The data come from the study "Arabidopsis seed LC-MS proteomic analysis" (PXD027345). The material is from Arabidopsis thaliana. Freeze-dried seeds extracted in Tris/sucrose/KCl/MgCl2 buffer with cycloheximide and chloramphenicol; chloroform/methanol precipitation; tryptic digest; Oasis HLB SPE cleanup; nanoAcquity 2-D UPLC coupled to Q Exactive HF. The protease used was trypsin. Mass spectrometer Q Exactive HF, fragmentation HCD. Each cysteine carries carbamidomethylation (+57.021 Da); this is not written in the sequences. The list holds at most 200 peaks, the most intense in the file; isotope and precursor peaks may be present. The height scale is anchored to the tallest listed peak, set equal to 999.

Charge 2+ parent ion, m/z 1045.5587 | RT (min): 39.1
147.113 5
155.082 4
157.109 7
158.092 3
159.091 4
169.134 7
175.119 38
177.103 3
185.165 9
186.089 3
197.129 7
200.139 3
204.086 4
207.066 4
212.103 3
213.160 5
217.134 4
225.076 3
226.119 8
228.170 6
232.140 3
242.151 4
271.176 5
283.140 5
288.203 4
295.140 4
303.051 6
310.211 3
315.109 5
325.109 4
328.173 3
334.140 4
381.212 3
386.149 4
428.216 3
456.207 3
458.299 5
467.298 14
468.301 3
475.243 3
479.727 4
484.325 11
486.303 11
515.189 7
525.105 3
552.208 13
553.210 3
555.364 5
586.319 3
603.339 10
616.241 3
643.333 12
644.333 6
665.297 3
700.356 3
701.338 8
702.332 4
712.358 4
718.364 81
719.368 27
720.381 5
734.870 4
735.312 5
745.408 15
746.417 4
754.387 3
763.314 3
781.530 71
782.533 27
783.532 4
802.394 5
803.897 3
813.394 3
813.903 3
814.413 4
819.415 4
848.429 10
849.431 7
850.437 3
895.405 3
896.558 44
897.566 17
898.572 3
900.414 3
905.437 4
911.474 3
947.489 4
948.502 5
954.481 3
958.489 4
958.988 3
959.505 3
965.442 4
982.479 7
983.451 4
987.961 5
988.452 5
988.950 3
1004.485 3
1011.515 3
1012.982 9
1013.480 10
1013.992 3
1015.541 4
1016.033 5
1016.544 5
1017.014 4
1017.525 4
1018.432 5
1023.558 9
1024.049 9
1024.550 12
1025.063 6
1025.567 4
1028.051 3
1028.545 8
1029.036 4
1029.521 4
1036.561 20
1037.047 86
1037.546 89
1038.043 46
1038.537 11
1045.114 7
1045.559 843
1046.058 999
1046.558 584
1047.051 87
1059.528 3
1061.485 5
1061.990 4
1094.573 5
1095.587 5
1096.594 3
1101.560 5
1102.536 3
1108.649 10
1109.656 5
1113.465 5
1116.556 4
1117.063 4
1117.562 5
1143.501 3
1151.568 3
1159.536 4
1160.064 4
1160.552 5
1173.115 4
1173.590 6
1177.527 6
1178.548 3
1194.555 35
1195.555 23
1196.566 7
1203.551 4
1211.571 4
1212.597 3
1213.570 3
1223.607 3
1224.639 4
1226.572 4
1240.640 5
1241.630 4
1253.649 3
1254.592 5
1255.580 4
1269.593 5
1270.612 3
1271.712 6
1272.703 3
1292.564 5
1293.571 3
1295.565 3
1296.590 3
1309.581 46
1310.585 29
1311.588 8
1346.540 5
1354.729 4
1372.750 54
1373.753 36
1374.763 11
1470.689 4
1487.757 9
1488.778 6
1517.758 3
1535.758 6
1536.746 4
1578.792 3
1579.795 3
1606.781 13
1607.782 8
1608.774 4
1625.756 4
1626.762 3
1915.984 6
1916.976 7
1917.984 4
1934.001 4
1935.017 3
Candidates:
- RGNFKDTYPDDLLAPVLR: very high
Chemical formula: C94H148N26O28; Calculated mass: 2089.0956 Da; Error: +3.4 ppm; Explained intensity: 86%; Taxon: Arabidopsis thaliana; Neutral mass: 2089.103 Da; Residues the ladder does not order: G2-N3, P9-D10, P15-V16
Annotated peaks:
157.109 → y1-H2O+
158.092 → y1-NH3+
169.134 → int PV-CO
175.119 → y1+
185.165 → int VL-CO
197.129 → int PV
213.160 → int VL
271.176 → y2-NH3+
288.203 → y2+
310.211 → int PVL
328.173 → b3+
467.298 → y4-NH3+
468.301 → y4-NH3+ isotope
475.243 → b4+
484.325 → y4+
555.364 → y5+
586.319 → b5-NH3+
603.339 → b5+
700.356 → b6-H2O+
701.338 → b6-NH3+
718.364 → b6+
719.368 → b6+ isotope
781.530 → y7+
782.533 → y7+ isotope
783.532 → y7+ 2nd isotope
802.394 → b7-NH3+
803.897 → b14++
819.415 → b7+
896.558 → y8+
897.566 → y8+ isotope
898.572 → y8+ 2nd isotope
954.481 → a8+
958.489 → b17++
958.988 → b17++ isotope
965.442 → b8-NH3+
982.479 → b8+
1036.561 → precursor-H2O++
1037.047 → precursor-NH3++
1037.546 → precursor-NH3++ isotope
1038.043 → precursor-NH3++ 2nd isotope
1038.537 → precursor-NH3++ 3rd isotope
1045.559 → precursor++
1046.058 → precursor++ isotope
1046.558 → precursor++ 2nd isotope
1047.051 → precursor++ 3rd isotope
1108.649 → y10+
1109.656 → y10+ isotope
1177.527 → b10-NH3+
1194.555 → b10+
1195.555 → b10+ isotope
1196.566 → b10+ 2nd isotope
1271.712 → y11+
1292.564 → b11-NH3+
1293.571 → b11-NH3+ isotope
1309.581 → b11+
1310.585 → b11+ isotope
1311.588 → b11+ 2nd isotope
1354.729 → y12-H2O+
1372.750 → y12+
1373.753 → y12+ isotope
1374.763 → y12+ 2nd isotope
1487.757 → y13+
1517.758 → b13-H2O+
1535.758 → b13+
1578.792 → a14+
1579.795 → a14+ isotope
1606.781 → b14+
1607.782 → b14+ isotope
1608.774 → b14+ 2nd isotope
1915.984 → b17+
1916.976 → b17+ isotope
1917.984 → b17+ 2nd isotope
1934.001 → y17+
1935.017 → y17+ isotope